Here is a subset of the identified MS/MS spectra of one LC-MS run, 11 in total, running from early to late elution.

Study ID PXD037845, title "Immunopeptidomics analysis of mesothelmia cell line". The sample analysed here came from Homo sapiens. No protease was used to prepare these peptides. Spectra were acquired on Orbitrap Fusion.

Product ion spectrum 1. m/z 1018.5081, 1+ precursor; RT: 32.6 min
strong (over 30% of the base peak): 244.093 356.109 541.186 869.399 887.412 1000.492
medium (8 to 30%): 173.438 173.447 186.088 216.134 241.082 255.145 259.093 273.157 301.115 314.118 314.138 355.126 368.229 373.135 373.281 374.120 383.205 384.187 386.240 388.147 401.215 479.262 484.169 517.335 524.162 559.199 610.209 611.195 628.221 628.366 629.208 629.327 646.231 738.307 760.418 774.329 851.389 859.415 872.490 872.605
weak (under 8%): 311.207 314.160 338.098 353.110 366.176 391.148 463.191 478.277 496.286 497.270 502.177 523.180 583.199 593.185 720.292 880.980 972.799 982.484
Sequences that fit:
* EEDQGSKLI - 99%
Precursor mass error: +2.9 ppm
Annotation: 373.281: y3+, 517.335: y5+, 760.418: y7+, 259.093: b2+, 374.120: b3+, 502.177: b4+, 559.199: b5+, 646.231: b6+, 774.329: b7+, 887.412: b8+, 628.366: y6-NH3+, 484.169: b4-H2O+, 541.186: b5-H2O+, 628.221: b6-H2O+, 629.208: b6-NH3+, 869.399: b8-H2O+, 859.415: a8+, 1000.492: parent-H2O+, 186.088: int. QG, 216.134: int. SK, 244.093: int. DQ, 255.145: int. GSK-H2O, 273.157: int. GSK, 301.115: int. DQG, 355.126: int. EDQ-H2O, 373.135: int. EDQ, 386.240: int. GSKL, 388.147: int. DQGS, 401.215: int. QGSK

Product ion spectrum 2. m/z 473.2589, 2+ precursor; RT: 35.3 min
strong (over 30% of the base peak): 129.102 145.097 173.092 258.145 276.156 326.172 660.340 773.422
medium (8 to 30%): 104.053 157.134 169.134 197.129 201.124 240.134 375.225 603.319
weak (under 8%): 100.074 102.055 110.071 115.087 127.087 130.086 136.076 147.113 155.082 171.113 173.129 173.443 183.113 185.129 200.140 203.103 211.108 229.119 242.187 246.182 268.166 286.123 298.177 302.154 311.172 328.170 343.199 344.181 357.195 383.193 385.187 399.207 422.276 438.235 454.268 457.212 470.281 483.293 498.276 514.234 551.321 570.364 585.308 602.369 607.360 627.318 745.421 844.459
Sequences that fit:
* TAIGMPVEK - 99%
Precursor mass error: +3.3 ppm
Annotation: 147.113: y1+, 276.156: y2+, 375.225: y3+, 603.319: y5+, 660.340: y6+, 773.422: y7+, 844.459: y8+, 173.092: b2+, 343.199: b4+, 129.102: y1-H2O+, 130.086: y1-NH3+, 258.145: y2-H2O+, 454.268: y4-H2O+, 585.308: y5-H2O+, 155.082: b2-H2O+, 268.166: b3-H2O+, 145.097: a2+, 157.134: int. AI-CO, 169.134: int. PV-CO, 171.113: int. IG, 185.129: int. AI, 197.129: int. PV, 201.124: int. VE-CO, 211.108: int. VE-H2O, 229.119: int. VE, 286.123: int. GMP, 302.154: int. IGM, 326.172: int. PVE, 328.170: int. MPV, 399.207: int. IGMP, 457.212: int. MPVE, 102.055: imm. E, 104.053: imm. M

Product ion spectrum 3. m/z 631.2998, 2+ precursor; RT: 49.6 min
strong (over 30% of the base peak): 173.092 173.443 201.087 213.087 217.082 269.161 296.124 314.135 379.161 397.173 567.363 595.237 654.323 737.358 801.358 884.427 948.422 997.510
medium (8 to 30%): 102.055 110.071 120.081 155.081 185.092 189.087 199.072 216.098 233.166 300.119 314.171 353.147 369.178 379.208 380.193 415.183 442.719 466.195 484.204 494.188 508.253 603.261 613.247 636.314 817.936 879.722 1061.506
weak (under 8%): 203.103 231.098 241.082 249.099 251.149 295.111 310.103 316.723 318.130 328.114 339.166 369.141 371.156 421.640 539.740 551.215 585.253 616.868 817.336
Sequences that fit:
* AELFM[Oxidation]EQQHL - 99%
Precursor mass error: +3.3 ppm
Annotation: 269.161: y2+, 654.323: y5+, 801.358: y6+, 948.422: y7+, 1061.506: y8+, 201.087: b2+, 314.171: b3+, 251.149: y2-H2O+, 379.208: y3-H2O+, 380.193: y3-NH3+, 508.253: y4-NH3+, 636.314: y5-H2O+, 737.358: y6-CH4SO+, 884.427: y7-CH4SO+, 997.510: y8-CH4SO+, 173.092: a2+, 102.055: imm. E, 110.071: imm. H, 120.081: imm. F

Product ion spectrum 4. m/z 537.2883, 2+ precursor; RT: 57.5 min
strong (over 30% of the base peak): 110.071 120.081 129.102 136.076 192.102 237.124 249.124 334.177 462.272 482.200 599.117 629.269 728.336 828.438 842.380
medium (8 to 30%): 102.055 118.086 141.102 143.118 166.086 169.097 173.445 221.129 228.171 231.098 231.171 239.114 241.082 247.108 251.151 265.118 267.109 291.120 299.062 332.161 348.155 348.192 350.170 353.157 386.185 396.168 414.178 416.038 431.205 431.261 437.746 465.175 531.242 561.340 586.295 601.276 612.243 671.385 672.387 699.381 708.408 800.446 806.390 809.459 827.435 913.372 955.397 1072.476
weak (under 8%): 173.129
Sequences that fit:
* YTTFVKPAF - 99%
Precursor mass error: +2.5 ppm
Annotation: 166.086: y1+, 237.124: y2+, 334.177: y3+, 462.272: y4+, 561.340: y5+, 708.408: y6+, 809.459: y7+, 265.118: b2+, 247.108: b2-H2O+, 348.155: b3-H2O+, 332.161: int. TTF-H2O, 348.192: int. TFV, 350.170: int. TTF, 120.081: imm. F, 136.076: imm. Y

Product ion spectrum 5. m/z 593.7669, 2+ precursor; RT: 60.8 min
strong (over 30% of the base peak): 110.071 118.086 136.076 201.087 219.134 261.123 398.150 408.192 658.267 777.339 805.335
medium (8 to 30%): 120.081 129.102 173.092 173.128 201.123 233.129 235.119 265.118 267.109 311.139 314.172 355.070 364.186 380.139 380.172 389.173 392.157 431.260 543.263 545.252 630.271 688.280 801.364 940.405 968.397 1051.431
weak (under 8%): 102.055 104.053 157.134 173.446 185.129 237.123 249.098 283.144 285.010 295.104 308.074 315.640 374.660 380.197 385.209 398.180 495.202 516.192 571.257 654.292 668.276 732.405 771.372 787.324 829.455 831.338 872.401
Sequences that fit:
* MEHPYFYTV - 99%
Precursor mass error: +2.3 ppm
Annotation: 118.086: y1+, 219.134: y2+, 398.150: b3+, 495.202: b4+, 658.267: b5+, 805.335: b6+, 968.397: b7+, 201.123: y2-H2O+, 364.186: y3-H2O+, 771.372: y6-H2O+, 380.139: b3-H2O+, 787.324: b6-H2O+, 1051.431: b8-H2O+, 630.271: a5+, 777.339: a6+, 940.405: a7+, 233.129: int. PY-CO, 235.119: int. HP, 237.123: int. YT-CO, 249.098: int. EH-H2O, 261.123: int. PY, 265.118: int. YT, 267.109: int. EH, 283.144: int. YF-CO, 311.139: int. YF, 398.180: int. HPY, 408.192: int. PYF, 545.252: int. HPYF, 571.257: int. PYFY, 102.055: imm. E, 104.053: imm. M, 110.071: imm. H, 120.081: imm. F, 136.076: imm. Y

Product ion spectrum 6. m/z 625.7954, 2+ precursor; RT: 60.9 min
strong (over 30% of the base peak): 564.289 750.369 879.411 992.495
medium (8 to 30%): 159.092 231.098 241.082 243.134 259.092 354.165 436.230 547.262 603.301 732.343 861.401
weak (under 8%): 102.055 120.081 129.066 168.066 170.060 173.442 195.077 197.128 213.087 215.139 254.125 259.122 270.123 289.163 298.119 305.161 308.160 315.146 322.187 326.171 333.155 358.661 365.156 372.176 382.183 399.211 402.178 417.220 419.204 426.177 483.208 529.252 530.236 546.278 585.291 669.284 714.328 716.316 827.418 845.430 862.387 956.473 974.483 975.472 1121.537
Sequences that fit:
* EELEWQNRF - 99%
Precursor mass error: +2.8 ppm
Annotation: 322.187: y2+, 436.230: y3+, 564.289: y4+, 750.369: y5+, 879.411: y6+, 992.495: y7+, 1121.537: y8+, 259.092: b2+, 372.176: b3+, 305.161: y2-NH3+, 419.204: y3-NH3+, 546.278: y4-H2O+, 547.262: y4-NH3+, 861.401: y6-H2O+, 862.387: y6-NH3+, 974.483: y7-H2O+, 975.472: y7-NH3+, 241.082: b2-H2O+, 354.165: b3-H2O+, 483.208: b4-H2O+, 669.284: b5-H2O+, 102.055: a1+, 231.098: a2+, 215.139: int. EL-CO, 243.134: int. EL, 315.146: int. WQ, 399.211: int. QNR, 585.291: int. WQNR, 120.081: imm. F, 159.092: imm. W

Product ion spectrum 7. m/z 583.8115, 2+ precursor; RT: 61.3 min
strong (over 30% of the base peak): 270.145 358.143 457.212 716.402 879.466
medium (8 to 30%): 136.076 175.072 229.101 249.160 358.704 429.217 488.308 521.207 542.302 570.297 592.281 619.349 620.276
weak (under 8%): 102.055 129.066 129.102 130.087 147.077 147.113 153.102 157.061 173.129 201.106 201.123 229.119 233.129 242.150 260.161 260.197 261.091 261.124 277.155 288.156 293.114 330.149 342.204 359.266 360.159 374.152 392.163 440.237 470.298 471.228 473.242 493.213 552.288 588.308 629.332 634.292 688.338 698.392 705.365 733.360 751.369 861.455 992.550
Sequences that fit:
* SSIYPMEVLK - 99%
Precursor mass error: +2.7 ppm
Annotation: 147.113: y1+, 260.197: y2+, 359.266: y3+, 488.308: y4+, 619.349: y5+, 716.402: y6+, 358.704: y6++, 879.466: y7+, 440.237: y7++, 992.550: y8+, 175.072: b2+, 288.156: b3+, 129.102: y1-H2O+, 130.087: y1-NH3+, 470.298: y4-H2O+, 698.392: y6-H2O+, 861.455: y7-H2O+, 157.061: b2-H2O+, 270.145: b3-H2O+, 147.077: a2+, 260.161: a3+, 173.129: int. SI-CO, 201.106: int. PM-CO, 201.123: int. SI, 229.101: int. PM, 229.119: int. EV, 233.129: int. YP-CO, 249.160: int. IY-CO, 261.091: int. ME, 261.124: int. YP, 277.155: int. IY, 342.204: int. EVL, 358.143: int. PME, 360.159: int. MEV, 392.163: int. YPM, 457.212: int. PMEV, 473.242: int. MEVL, 521.207: int. YPME, 570.297: int. PMEVL, 102.055: imm. E, 136.076: imm. Y

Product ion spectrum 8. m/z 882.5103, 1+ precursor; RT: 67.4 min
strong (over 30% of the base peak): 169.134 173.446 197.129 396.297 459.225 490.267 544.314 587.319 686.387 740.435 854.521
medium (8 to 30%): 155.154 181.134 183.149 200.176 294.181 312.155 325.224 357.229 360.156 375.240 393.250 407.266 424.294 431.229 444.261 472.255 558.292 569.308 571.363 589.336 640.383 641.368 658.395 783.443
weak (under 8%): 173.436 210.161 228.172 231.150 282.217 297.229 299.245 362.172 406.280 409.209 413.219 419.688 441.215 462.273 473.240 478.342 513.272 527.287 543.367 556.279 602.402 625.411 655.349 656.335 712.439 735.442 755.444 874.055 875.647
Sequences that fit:
* PVDFVPPI-[Amidated] - 98%
Precursor mass error: +2.2 ppm
Annotation: 228.172: y2+, 325.224: y3+, 424.294: y4+, 571.363: y5+, 686.387: y6+, 197.129: b2+, 312.155: b3+, 459.225: b4+, 558.292: b5+, 655.349: b6+, 210.161: y2-H2O+, 406.280: y4-H2O+, 441.215: b4-H2O+, 169.134: a2+, 431.229: a4+, 294.181: int. VPP, 362.172: int. VDF

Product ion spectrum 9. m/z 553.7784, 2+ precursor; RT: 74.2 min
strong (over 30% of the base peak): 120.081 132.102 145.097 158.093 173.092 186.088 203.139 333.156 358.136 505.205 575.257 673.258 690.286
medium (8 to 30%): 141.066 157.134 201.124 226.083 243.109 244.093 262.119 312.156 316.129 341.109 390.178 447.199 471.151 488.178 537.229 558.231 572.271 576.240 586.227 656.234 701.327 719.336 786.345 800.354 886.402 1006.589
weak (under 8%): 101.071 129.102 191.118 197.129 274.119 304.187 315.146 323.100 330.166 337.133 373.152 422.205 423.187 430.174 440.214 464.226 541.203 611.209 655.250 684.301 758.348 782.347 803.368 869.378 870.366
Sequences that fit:
* NAFNQDITAL - 99%
Precursor mass error: +1.7 ppm
Annotation: 132.102: y1+, 203.139: y2+, 304.187: y3+, 186.088: b2+, 333.156: b3+, 447.199: b4+, 575.257: b5+, 690.286: b6+, 803.368: b7+, 315.146: b3-H2O+, 316.129: b3-NH3+, 430.174: b4-NH3+, 558.231: b5-NH3+, 673.258: b6-NH3+, 786.345: b7-NH3+, 886.402: b8-H2O+, 158.093: a2+, 145.097: int. TA-CO, 173.092: int. TA, 243.109: int. NQ, 244.093: int. QD, 262.119: int. FN, 312.156: int. DIT-H2O, 330.166: int. DIT, 358.136: int. NQD, 390.178: int. FNQ, 505.205: int. FNQD, 101.071: imm. Q, 120.081: imm. F

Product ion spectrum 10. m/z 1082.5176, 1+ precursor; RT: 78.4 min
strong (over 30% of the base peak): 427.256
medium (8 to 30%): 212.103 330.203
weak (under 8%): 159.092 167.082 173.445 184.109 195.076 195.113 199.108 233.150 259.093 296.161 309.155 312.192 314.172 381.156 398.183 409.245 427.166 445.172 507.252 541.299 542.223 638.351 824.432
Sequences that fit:
* EEWPNPPTL - 99%
Precursor mass error: +2.1 ppm
Annotation: 233.150: y2+, 330.203: y3+, 427.256: y4+, 541.299: y5+, 638.351: y6+, 824.432: y7+, 259.093: b2+, 445.172: b3+, 542.223: b4+, 312.192: y3-H2O+, 409.245: y4-H2O+, 184.109: int. PN-CO, 195.113: int. PP, 199.108: int. PT, 212.103: int. PN, 296.161: int. PPT, 309.155: int. PNP, 398.183: int. WPN, 159.092: imm. W

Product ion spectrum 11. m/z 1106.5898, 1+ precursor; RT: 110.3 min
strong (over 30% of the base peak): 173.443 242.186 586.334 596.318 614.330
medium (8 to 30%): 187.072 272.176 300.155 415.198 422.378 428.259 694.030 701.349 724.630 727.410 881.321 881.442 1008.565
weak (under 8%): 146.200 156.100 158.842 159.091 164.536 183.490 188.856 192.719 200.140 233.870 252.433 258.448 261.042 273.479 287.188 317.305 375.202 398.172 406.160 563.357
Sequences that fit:
* GEIKWIDFV - 98%
Precursor mass error: +1.6 ppm
Annotation: 187.072: b2+, 300.155: b3+, 614.330: b5+, 727.410: b6+, 596.318: b5-H2O+, 586.334: a5+, 415.198: int. WID, 159.091: imm. W